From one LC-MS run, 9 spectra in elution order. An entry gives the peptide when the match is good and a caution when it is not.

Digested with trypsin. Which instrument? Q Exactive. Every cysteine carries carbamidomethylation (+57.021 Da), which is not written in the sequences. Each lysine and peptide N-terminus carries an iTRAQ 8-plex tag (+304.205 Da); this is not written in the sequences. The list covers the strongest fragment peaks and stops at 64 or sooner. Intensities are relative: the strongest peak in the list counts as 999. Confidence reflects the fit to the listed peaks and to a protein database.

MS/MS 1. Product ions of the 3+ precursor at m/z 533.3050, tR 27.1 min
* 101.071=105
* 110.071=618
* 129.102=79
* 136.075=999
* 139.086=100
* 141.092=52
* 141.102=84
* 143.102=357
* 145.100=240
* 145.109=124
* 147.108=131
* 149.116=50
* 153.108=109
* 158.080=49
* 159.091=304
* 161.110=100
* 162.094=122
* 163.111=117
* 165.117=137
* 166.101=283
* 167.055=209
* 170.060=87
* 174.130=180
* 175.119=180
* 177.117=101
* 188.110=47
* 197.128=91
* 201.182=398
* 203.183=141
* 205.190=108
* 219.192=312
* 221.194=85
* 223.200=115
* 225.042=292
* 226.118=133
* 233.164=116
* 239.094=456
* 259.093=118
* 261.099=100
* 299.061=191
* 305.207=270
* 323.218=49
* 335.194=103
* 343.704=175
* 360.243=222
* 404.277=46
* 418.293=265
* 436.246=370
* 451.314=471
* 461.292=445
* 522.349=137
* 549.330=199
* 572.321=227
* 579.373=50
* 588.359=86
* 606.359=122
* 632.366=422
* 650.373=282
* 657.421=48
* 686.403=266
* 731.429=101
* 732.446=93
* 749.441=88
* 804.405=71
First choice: unknown
Precursor neutral mass: 1596.893 Da

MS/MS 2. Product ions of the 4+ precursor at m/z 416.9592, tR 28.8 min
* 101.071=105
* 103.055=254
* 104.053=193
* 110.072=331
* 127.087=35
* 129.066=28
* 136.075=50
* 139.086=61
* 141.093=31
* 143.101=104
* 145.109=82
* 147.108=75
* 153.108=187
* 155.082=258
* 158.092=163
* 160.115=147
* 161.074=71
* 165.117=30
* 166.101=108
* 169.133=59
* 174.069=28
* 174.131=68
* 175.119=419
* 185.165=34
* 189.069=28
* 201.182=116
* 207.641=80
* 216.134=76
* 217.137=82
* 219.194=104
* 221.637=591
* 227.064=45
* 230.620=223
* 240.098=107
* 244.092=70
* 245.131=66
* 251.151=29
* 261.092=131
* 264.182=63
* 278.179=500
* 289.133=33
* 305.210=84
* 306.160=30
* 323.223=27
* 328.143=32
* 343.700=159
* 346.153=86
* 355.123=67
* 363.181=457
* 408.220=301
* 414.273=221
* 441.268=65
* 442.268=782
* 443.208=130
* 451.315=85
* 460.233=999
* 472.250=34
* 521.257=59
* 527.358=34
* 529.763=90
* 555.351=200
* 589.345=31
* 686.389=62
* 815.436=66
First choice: unidentified
Precursor neutral mass: 1663.808 Da

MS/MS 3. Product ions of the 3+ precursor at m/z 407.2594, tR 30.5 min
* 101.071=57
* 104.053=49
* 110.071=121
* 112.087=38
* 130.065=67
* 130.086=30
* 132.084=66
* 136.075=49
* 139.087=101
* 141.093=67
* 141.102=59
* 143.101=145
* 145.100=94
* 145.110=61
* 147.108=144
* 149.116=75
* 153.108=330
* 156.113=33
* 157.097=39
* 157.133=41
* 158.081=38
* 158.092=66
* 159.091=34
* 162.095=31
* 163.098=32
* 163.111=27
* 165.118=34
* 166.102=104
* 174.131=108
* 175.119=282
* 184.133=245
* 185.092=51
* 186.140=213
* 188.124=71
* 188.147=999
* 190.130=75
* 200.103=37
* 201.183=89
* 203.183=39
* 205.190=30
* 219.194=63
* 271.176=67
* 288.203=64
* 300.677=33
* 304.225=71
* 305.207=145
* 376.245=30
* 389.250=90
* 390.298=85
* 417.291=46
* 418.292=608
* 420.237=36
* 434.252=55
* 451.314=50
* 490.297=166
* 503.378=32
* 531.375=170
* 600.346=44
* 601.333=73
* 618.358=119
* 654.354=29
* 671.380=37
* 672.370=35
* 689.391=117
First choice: LLAQTTLR
Probability: 99%
Precursor error: -3.2 ppm
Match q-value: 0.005
Precursor neutral mass: 1218.756 Da
Assignments: immonium Q at 101.071, immonium R-NH3 at 112.087, y(1)-NH3 at 158.092, y(1) at 175.119, y(2)-NH3 at 271.176, y(2) at 288.203, y(5)-H2O++ at 300.677, y(3) at 389.250, a(1) at 390.298, b(1) at 418.292, y(4) at 490.297, a(2) at 503.378, b(2) at 531.375, y(5)-H2O at 600.346, y(5)-NH3 at 601.333, y(5) at 618.358, y(6)-H2O at 671.380, y(6)-NH3 at 672.370, y(6) at 689.391

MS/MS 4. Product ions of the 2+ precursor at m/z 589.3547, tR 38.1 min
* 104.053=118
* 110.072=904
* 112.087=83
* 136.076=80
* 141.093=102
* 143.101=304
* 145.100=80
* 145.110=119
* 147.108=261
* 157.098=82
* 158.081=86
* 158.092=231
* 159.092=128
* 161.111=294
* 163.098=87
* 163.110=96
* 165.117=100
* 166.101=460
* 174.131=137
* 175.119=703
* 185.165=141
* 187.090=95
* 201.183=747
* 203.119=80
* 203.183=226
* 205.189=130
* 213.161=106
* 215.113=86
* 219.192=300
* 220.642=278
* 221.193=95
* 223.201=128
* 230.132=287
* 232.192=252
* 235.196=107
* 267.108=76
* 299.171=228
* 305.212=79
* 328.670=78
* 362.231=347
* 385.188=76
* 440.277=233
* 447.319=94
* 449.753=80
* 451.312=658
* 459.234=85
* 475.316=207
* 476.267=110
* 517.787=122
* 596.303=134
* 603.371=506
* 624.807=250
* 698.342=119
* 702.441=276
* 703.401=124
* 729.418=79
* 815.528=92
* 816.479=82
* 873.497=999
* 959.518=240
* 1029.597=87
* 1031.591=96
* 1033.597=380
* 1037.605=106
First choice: GLQVLMGR
Probability: 80%
Precursor neutral mass: 1176.695 Da
Assignments: immonium M at 104.053, immonium R-NH3 at 112.087, y(1)-NH3 at 158.092, y(1) at 175.119, y(2)-NH3 at 215.113, whole tag at 305.212, b(1) at 362.231, a(2) at 447.319, y(4)-NH3 at 459.234, b(2) at 475.316, y(4) at 476.267, b(3) at 603.371, b(4) at 702.441, y(6) at 703.401, b(5) at 815.528, y(7) at 816.479

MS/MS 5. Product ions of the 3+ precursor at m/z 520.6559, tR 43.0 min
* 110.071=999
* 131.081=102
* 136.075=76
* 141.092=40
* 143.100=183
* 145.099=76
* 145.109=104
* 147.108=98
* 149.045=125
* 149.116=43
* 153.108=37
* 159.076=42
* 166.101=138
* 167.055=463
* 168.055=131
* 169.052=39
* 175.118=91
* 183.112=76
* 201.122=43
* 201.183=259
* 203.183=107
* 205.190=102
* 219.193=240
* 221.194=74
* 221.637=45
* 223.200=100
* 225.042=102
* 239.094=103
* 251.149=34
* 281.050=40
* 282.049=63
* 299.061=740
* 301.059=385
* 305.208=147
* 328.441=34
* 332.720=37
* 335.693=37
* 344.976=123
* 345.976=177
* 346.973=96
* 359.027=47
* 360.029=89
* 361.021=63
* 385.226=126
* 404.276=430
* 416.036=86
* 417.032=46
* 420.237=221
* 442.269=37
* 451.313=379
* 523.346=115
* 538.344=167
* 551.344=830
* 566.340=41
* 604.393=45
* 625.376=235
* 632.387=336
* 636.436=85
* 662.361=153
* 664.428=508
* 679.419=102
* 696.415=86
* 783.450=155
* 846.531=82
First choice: VFLISASSK
Probability: 99%
Precursor error: -5.5 ppm
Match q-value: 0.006
Precursor neutral mass: 1558.946 Da
Assignments: whole tag at 305.208, b(1) at 404.276, y(1) at 451.313, a(2) at 523.346, y(2) at 538.344, b(2) at 551.344, y(3) at 625.376, a(3) at 636.436, b(3) at 664.428, y(4) at 696.415, y(5) at 783.450, b(5)-H2O at 846.531

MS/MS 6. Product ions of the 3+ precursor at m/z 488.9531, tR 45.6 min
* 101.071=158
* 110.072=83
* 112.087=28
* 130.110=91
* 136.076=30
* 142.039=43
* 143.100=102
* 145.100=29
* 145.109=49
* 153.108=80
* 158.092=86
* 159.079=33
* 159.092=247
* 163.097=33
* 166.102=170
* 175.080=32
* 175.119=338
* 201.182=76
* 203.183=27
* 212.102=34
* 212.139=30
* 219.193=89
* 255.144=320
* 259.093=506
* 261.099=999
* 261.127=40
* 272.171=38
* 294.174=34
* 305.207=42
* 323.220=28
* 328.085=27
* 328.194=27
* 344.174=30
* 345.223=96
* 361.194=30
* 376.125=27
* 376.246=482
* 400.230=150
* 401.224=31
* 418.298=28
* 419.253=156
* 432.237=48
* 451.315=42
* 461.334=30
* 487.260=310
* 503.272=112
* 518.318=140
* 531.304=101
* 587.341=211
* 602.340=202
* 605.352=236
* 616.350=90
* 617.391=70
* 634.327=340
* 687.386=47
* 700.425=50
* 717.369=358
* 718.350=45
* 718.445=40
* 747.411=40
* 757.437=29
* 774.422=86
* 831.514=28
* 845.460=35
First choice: GGVSLLFSGAPR
Probability: 99%
Precursor error: -1.9 ppm
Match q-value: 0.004
Precursor neutral mass: 1463.837 Da
Assignments: immonium R-NH3 at 112.087, y(1)-NH3 at 158.092, y(1) at 175.119, y(2)-NH3 at 255.144, y(2) at 272.171, y(4) at 400.230, b(2) at 419.253, y(5) at 487.260, b(3) at 518.318, b(4)-H2O at 587.341, b(4) at 605.352, y(6) at 634.327, b(5)-H2O at 700.425, y(7) at 747.411, b(6) at 831.514

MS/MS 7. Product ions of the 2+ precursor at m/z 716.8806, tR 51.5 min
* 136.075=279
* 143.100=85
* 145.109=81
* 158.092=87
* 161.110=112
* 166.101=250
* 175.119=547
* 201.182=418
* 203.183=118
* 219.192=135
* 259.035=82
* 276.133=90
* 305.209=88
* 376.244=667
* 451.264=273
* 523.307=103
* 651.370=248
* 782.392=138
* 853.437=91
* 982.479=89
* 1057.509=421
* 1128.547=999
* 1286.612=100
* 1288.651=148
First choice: no confident match
Precursor neutral mass: 1431.747 Da

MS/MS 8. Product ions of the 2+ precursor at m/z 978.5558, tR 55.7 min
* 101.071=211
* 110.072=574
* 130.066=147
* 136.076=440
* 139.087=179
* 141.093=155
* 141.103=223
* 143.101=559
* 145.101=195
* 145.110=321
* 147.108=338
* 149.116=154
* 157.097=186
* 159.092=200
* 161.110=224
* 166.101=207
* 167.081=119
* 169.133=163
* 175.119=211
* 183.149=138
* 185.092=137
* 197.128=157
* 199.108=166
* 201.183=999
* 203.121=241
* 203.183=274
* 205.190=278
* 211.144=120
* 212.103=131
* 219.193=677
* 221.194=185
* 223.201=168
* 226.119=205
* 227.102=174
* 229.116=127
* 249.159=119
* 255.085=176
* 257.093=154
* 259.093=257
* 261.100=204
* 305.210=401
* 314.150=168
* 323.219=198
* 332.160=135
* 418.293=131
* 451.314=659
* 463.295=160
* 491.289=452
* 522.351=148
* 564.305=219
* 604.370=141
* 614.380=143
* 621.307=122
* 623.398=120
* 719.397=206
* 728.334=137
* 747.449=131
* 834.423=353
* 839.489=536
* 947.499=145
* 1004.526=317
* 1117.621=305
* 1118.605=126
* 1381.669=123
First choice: WLDDIGLPQYK
Probability: 98%
Precursor error: -0.4 ppm
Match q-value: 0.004
Precursor neutral mass: 1955.097 Da
Assignments: immonium Q at 101.071, immonium Y at 136.076, immonium W at 159.092, whole tag at 305.210, y(1) at 451.314, a(1) at 463.295, b(1) at 491.289, b(2) at 604.370, y(2) at 614.380, b(3) at 719.397, b(4) at 834.423, y(4) at 839.489, b(5) at 947.499, b(6) at 1004.526, b(7) at 1117.621

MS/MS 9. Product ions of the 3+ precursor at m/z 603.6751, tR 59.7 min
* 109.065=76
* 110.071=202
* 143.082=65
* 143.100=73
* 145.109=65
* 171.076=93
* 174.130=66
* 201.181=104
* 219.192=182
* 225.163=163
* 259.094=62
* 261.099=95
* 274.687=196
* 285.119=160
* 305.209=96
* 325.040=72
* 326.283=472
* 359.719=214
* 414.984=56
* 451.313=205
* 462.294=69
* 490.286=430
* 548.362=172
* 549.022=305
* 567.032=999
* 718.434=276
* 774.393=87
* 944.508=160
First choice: no reliable match
Precursor neutral mass: 1808.003 Da